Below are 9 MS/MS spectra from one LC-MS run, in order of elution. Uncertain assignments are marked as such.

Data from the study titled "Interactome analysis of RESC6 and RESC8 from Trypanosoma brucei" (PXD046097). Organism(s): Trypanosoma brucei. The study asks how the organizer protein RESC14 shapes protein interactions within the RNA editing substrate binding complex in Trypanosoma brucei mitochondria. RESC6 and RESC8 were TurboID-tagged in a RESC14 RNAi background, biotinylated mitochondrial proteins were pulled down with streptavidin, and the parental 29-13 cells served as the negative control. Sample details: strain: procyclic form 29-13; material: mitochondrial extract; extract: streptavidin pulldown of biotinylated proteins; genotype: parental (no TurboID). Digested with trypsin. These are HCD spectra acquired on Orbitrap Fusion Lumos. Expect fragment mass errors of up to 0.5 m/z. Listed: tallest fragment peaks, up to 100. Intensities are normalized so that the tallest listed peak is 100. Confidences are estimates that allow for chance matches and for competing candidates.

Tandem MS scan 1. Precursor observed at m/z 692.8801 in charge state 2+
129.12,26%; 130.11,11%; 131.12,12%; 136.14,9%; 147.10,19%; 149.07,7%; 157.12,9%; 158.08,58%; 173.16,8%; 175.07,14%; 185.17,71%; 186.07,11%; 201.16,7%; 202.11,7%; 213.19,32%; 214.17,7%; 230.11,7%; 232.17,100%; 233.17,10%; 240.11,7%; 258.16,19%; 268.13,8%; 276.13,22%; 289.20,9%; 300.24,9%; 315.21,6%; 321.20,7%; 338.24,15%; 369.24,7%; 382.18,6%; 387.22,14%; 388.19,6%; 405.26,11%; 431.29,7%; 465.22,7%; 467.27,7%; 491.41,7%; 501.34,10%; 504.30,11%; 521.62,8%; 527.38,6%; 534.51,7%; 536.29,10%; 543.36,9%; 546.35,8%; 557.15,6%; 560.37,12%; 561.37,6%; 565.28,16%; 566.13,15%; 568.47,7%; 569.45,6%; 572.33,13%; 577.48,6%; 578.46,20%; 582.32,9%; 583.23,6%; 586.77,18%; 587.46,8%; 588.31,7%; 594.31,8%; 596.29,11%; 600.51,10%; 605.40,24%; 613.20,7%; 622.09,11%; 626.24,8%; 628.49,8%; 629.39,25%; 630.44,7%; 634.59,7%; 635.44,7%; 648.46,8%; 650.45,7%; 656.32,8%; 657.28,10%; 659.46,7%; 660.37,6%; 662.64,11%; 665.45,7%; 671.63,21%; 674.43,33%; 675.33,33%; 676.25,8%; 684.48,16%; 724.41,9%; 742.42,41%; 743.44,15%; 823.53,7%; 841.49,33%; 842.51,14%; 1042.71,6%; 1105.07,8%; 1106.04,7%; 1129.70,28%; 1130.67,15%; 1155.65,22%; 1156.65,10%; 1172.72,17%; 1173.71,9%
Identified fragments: y1 (147.10); y2 (276.13); y3 (405.26); y4 (504.30); y5 (605.40); y6 (742.42); y7 (841.49); b2 (213.19); b3 (300.24); b4 (387.22); b5 (543.36); y1-H2O (129.12); y2-H2O (258.16); y6-H2O (724.41); y7-H2O (823.53); b4-H2O (369.24); a2 (185.17); y6 13C (743.44); y7 13C (842.51)
Best hit: VLSSRVHTVEEK isolated at M+1 (90%)
Molecular formula: C59H102N18O20
Calculated mass: 1382.7518 Da
Cleavages seen: 10 of 11
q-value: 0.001

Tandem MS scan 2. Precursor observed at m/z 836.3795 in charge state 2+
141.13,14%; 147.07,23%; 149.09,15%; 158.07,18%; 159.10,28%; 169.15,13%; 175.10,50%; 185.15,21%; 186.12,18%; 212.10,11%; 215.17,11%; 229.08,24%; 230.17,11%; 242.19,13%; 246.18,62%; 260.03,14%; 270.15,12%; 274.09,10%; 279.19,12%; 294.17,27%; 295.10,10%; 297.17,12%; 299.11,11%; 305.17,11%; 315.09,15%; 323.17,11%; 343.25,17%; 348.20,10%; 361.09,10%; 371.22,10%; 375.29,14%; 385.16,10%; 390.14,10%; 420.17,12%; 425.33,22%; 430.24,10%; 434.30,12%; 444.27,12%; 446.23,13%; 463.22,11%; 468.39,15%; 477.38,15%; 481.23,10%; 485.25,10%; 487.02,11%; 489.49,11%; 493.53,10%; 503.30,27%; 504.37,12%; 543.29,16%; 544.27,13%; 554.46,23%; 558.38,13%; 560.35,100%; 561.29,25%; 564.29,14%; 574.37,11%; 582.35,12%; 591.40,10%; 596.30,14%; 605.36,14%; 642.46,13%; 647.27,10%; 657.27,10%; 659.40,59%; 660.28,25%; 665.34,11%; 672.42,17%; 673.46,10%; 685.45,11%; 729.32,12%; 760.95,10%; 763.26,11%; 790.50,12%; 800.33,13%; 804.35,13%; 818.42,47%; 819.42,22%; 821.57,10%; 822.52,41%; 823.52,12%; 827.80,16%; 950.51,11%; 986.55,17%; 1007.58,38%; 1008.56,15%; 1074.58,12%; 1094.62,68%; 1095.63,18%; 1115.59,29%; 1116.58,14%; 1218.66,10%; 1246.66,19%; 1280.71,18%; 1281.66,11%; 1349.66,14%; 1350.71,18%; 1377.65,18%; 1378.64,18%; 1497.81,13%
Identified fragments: y1 (147.07); y2 (294.17); y3 (425.33); y5 (685.45); b4 (430.24); b5 (543.29); b6 (672.42); b9 (986.55); b10 (1115.59); b11 (1246.66); b12 (1377.65); b7 or y12++ (729.32); b10 13C (1116.58); b12 13C (1378.64)
Best hit: GRSELEGQEEMMFK isolated at M+1 (75%)

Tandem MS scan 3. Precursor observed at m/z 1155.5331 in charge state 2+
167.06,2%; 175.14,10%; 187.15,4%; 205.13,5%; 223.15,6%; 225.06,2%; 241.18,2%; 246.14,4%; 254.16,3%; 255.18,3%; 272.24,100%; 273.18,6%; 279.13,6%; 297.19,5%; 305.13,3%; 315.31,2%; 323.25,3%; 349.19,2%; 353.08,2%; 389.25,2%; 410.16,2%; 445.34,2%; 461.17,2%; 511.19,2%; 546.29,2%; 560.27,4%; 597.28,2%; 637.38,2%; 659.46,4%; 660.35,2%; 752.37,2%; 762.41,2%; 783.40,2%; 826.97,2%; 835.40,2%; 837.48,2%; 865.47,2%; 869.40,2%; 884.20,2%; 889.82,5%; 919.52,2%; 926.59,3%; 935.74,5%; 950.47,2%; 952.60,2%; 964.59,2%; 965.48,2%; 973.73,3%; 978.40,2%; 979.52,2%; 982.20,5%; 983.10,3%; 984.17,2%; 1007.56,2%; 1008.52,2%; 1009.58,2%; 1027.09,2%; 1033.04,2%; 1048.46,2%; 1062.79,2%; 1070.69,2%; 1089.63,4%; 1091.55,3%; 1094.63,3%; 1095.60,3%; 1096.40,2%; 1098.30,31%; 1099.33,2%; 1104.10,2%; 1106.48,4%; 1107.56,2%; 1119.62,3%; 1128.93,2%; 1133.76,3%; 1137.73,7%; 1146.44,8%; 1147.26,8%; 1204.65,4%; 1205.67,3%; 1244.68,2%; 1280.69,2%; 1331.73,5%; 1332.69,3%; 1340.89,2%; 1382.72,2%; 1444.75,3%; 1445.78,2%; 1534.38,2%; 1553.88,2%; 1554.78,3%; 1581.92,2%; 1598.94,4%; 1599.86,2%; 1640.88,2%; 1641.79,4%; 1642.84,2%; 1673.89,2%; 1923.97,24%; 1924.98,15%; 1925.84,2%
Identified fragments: y1 (175.14); y2 (272.24); y5 (637.38); y7 (865.47); y10 (1106.48); y14 (1598.94); y19++ (1098.30); b5 (597.28); b10 (1204.65); b15 (1673.89); b17 (1923.97); y2-H2O (254.16); y2-NH3 (255.18); y10 13C (1107.56); b10 13C (1205.67); y14 13C (1599.86); b17 13C (1924.98)
Best hit: DPIDRDVTYEPSGVESYDPR (99%)
Molecular formula: C99H148N26O38
Calculated mass: 2309.0448 Da
Cleavages seen: 9 of 19
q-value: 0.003
Species: Trypanosoma brucei

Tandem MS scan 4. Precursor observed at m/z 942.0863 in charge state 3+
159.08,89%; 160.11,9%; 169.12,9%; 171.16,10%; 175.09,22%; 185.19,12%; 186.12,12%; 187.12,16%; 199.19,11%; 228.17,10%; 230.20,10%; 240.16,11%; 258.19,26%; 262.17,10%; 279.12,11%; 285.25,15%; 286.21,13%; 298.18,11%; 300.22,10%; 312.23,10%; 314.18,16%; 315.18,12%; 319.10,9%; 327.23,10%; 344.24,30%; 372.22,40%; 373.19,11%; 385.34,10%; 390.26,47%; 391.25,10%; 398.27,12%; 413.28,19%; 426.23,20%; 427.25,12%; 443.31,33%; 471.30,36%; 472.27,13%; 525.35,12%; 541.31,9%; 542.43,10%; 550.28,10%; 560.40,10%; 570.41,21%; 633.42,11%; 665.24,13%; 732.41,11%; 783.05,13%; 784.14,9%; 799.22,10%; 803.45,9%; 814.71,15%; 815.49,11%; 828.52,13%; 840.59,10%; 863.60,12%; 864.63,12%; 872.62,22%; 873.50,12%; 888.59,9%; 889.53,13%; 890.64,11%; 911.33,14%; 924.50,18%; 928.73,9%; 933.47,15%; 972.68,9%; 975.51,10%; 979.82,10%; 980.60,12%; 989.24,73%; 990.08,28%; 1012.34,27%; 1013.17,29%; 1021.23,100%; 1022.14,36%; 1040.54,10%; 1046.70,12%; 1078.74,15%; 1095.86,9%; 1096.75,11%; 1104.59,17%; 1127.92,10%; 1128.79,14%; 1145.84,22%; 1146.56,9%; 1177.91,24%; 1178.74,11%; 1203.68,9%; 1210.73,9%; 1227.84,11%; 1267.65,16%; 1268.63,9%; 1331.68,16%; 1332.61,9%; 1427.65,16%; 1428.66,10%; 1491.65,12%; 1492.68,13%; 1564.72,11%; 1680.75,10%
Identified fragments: y1 (175.09); y4 (390.26); y6 (665.24); y7 (828.52); y8 (975.51); y9 (1104.59); y10 (1203.68); y12 (1331.68); y13 (1491.65); y15++ (872.62); y17++ (972.68); y18++ (1021.23); y19++ (1078.74); y20++ (1127.92); b4 (372.22); b5 (471.30); b6 (570.41); y2-H2O (228.17); a4 (344.24); a5 (443.31); imm. W (159.08); y4 13C (391.25); b5 13C (472.27); y12 13C (1332.61); y13 13C (1492.68)
Best hit: GGAWVVVDPSIN(deam)HC(cam)GAVEM(ox)YC(cam)DGSAR (75%) / GGAWVVVDPSINHC(cam)GAVEM(ox)YC(cam)DGSAR isolated at M+1 (10%)
Species: Trypanosoma brucei

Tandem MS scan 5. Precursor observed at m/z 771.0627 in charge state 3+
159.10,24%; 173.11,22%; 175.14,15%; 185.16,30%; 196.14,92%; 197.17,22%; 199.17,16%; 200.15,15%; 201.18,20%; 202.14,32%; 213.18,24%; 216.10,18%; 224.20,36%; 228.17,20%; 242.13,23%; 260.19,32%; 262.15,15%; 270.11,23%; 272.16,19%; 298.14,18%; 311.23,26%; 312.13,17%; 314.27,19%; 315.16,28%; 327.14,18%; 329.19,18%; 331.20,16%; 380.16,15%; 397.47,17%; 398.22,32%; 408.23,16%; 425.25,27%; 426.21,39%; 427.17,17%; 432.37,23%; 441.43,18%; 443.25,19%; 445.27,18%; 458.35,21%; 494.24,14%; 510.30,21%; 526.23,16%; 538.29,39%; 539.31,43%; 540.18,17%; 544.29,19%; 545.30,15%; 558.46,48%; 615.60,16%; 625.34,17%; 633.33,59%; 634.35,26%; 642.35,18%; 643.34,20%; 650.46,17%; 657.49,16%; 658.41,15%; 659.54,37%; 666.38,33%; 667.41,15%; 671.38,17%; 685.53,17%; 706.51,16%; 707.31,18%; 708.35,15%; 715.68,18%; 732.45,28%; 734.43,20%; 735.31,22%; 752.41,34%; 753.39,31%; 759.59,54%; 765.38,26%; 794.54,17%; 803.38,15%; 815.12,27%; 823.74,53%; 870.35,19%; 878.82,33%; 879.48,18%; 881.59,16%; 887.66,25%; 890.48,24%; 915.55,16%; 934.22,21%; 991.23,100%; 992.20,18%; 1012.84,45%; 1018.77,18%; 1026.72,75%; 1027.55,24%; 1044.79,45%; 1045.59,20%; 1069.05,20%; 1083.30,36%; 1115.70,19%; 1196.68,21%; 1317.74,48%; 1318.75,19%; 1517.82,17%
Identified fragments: none
Best hit: no confident match

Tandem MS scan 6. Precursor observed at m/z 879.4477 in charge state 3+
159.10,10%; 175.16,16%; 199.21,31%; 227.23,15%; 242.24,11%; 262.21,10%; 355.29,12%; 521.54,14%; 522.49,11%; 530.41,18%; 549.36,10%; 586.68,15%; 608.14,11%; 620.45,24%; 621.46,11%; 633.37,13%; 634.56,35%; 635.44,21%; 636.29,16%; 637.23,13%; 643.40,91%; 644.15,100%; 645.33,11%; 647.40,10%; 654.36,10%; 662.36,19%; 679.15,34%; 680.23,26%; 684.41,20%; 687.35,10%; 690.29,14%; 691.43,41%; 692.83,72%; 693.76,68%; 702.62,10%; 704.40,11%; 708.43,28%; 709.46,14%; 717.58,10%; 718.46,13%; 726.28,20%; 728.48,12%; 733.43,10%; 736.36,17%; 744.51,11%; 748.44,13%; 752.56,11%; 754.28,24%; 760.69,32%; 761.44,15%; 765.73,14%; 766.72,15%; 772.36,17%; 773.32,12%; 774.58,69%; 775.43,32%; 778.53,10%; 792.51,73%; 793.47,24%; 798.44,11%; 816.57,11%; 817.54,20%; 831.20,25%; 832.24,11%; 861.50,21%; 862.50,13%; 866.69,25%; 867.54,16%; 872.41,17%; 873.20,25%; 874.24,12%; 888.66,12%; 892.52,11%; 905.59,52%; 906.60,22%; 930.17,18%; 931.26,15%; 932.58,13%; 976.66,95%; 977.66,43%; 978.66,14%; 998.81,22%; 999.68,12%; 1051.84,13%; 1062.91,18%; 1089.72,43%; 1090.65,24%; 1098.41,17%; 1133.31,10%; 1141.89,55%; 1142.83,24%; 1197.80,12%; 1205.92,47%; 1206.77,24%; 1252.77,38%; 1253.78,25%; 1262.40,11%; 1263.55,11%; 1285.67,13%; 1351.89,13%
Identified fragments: y1 (175.16); y4 (549.36); y5 (620.45); y6 (691.43); y7 (792.51); y8 (905.59); y9 (976.66); y10 (1089.72); y11 (1252.77); y12 (1351.89); y15++ (873.20); y16++ (930.17); y17++ (998.81); y18++ (1062.91); y19++ (1098.41); y20++ (1141.89); y21++ (1205.92); y22++ (1262.40); b2 (227.23); b3 (355.29); b7 (778.53); b8 (892.52); b11 (1285.67); b11++ (643.40); b12++ (692.83); b13++ (774.58); b14++ (831.20); b15++ (866.69); b11-H2O++ (634.56); a2 (199.21); y5 13C (621.46); y7 13C (793.47); y8 13C (906.60); y9 13C (977.66); y10 13C (1090.65); y11 13C (1253.78)
Best hit: ILQSAQHNQQDVYIALTAAC(cam)TLR with a sodium ion in place of a proton (+21.982 Da) (unlocalised) (90%)
Species: Trypanosoma brucei

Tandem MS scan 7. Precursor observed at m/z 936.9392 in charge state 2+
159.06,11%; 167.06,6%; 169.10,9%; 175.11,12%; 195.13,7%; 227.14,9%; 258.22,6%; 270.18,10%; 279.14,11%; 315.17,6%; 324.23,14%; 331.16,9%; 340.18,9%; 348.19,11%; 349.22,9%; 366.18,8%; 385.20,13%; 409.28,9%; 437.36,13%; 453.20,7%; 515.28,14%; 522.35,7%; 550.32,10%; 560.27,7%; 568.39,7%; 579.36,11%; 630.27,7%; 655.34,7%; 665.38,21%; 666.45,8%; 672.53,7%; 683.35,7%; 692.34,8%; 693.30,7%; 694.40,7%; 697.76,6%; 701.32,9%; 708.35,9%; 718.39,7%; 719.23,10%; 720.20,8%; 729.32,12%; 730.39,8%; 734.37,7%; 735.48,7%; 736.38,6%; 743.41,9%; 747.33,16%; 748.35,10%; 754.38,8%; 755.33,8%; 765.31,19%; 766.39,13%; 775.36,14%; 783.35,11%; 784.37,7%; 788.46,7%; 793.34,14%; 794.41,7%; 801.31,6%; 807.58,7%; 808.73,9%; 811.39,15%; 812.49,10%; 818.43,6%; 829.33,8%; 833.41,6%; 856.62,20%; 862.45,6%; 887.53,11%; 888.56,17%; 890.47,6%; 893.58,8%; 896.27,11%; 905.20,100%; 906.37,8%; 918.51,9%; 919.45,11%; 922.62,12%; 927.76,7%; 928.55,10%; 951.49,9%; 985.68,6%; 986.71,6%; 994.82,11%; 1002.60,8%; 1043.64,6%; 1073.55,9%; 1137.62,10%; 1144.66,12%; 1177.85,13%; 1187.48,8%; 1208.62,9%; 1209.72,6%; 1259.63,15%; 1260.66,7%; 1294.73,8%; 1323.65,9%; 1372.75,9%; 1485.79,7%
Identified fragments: y1 (175.11); y4 (579.36); y5 (694.40); y7 (951.49); y9 (1137.62); y10 (1208.62); y11 (1323.65); y13++ (775.36); y15++ (888.56); b2 (195.13); b3 (324.23); b4 (437.36); b5 (550.32); b6 (665.38); b8 (807.58); b9 (922.62); b12 (1294.73); b7-H2O (718.39); a4 (409.28); a5 (522.35); b6 13C (666.45); y10 13C (1209.72)
Best hit: PPELLDAADKEDQM(ox)ER (99%)
Molecular formula: C77H125N21O31S
Calculated mass: 1871.8571 Da
Cleavages seen: 12 of 15
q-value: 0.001
Species: Trypanosoma brucei

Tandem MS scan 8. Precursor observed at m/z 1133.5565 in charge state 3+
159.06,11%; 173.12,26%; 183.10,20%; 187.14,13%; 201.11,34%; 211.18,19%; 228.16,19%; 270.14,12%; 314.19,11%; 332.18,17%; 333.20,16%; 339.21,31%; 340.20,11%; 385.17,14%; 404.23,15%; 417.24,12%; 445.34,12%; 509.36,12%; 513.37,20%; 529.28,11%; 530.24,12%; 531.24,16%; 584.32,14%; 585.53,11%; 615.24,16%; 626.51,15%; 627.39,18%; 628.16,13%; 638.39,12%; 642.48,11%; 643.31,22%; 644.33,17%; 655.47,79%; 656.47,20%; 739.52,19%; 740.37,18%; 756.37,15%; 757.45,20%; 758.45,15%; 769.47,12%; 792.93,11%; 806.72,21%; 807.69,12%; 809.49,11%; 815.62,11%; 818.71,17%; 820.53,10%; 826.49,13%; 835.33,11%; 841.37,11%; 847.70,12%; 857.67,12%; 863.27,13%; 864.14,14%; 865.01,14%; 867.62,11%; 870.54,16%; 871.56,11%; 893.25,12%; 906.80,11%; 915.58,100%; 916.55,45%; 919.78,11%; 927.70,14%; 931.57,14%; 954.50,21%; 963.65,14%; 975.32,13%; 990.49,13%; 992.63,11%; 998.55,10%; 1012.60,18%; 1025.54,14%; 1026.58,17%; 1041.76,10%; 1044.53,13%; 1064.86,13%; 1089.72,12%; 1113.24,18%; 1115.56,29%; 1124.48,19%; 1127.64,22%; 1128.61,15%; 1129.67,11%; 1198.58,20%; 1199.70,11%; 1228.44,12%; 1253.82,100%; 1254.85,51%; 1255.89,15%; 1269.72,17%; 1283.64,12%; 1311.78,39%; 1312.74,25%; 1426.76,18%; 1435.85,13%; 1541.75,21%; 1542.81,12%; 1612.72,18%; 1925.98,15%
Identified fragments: none
Best hit: unidentified

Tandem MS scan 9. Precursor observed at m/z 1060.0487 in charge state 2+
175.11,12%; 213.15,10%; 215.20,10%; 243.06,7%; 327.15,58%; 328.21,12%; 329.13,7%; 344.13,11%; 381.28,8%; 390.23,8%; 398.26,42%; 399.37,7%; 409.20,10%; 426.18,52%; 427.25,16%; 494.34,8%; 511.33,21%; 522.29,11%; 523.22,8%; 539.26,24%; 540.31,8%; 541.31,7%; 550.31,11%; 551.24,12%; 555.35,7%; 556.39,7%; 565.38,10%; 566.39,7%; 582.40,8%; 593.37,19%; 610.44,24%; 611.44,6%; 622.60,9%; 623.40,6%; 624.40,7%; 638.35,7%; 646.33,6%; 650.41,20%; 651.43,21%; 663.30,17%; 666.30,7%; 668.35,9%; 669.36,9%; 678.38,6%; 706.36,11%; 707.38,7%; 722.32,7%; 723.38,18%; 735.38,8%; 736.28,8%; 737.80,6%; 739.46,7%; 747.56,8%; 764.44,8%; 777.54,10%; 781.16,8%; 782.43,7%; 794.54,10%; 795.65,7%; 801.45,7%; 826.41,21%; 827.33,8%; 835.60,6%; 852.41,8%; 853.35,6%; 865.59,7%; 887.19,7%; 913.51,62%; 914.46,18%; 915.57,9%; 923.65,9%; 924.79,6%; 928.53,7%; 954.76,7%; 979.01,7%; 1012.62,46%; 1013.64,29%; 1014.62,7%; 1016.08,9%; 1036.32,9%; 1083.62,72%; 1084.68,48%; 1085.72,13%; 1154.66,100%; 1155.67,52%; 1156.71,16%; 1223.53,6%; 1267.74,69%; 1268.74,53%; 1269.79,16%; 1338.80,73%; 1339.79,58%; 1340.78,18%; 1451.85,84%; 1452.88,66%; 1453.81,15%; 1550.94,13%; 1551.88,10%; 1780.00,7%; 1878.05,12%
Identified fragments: y1 (175.11); y3 (390.23); y4 (550.31); y5 (663.30); y6 (826.41); y7 (913.51); y8 (1012.62); y9 (1083.62); y10 (1154.66); y11 (1267.74); y12 (1338.80); y13 (1451.85); y14 (1550.94); y16 (1780.00); b6 (668.35); b8 (852.41); y5-NH3 (646.33); b5-H2O (551.24); b6-H2O (650.41); b6-NH3 (651.43); b7-NH3 (764.44); b8-NH3 (835.60); a2 (215.20); y6 13C (827.33); y7 13C (914.46); y8 13C (1013.64); y9 13C (1084.68); y10 13C (1155.67); y11 13C (1268.74); y12 13C (1339.79); y13 13C (1452.88)
Best hit: EIPN(deam)NVLALAAVSYLC(cam)SQR (50%) / EIPNN(deam)VLALAAVSYLC(cam)SQR (45%)
Species: Trypanosoma brucei